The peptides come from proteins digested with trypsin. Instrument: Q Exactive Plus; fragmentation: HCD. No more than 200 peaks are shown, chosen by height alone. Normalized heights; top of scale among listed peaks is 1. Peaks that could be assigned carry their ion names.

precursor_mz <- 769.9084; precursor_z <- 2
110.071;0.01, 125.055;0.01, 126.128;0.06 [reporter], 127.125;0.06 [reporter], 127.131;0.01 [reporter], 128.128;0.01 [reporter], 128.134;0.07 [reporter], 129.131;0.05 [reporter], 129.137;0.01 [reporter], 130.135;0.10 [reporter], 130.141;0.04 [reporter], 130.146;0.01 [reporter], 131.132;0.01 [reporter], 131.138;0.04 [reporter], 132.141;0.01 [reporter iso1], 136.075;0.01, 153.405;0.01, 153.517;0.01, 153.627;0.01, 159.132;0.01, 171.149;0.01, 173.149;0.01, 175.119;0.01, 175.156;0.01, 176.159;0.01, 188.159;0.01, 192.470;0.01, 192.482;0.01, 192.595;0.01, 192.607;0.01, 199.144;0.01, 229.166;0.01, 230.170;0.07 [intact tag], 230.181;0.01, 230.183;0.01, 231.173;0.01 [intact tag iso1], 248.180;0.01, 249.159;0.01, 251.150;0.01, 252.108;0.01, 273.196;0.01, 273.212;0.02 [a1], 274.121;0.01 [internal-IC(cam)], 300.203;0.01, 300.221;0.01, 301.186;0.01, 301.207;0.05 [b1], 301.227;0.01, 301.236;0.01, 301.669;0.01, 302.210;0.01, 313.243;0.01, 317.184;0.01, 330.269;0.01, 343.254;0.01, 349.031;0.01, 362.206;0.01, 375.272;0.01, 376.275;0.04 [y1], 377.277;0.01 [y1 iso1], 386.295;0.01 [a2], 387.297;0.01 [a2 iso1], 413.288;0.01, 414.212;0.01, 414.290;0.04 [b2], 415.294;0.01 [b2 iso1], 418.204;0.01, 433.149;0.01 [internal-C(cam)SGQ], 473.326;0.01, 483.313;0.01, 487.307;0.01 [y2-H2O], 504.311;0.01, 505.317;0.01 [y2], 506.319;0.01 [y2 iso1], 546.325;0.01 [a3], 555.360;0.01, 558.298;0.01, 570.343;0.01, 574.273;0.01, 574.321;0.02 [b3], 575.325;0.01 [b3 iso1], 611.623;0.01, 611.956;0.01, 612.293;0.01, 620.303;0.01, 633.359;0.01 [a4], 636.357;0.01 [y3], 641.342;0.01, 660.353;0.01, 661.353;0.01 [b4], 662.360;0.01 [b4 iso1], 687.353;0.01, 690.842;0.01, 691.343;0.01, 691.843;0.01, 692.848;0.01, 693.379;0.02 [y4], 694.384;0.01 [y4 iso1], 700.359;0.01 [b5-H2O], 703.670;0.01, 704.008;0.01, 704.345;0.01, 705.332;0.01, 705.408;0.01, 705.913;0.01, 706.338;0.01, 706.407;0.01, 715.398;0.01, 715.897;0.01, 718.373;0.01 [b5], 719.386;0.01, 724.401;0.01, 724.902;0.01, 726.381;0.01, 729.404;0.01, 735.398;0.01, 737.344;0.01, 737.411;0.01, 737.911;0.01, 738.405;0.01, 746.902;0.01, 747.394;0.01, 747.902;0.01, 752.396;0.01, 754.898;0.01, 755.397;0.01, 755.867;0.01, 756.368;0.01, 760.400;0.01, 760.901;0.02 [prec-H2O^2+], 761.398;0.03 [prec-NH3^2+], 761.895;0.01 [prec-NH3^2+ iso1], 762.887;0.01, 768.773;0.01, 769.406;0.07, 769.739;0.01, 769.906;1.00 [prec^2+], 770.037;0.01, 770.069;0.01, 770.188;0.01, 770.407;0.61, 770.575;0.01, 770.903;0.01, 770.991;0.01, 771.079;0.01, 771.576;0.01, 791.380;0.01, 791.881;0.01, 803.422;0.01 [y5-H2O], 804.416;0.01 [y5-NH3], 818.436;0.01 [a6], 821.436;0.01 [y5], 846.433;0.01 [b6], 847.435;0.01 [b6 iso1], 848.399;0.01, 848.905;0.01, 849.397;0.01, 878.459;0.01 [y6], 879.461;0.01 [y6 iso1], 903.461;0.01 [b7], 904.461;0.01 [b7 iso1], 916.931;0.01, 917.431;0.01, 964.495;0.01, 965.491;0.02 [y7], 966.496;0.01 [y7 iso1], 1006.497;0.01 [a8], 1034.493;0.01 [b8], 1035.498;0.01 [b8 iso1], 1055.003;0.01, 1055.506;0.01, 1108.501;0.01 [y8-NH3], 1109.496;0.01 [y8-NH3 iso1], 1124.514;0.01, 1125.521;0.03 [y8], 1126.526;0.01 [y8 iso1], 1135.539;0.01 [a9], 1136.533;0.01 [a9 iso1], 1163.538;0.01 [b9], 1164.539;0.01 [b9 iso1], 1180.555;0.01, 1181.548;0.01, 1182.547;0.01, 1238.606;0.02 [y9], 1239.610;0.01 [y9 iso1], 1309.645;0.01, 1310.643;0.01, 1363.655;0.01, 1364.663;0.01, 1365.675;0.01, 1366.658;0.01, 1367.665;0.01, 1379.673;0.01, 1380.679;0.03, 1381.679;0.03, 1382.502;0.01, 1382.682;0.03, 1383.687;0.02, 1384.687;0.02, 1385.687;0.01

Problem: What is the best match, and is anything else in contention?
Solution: (tmt)-AIC(cam)SGQGMEK(tmt) [99%]

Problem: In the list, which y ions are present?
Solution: y1, y2, y3, y4, y5, y6, y7, y8 and y9.

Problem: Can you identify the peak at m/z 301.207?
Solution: The peak at m/z 301.207 is b1: the first residue (A), charge 1+.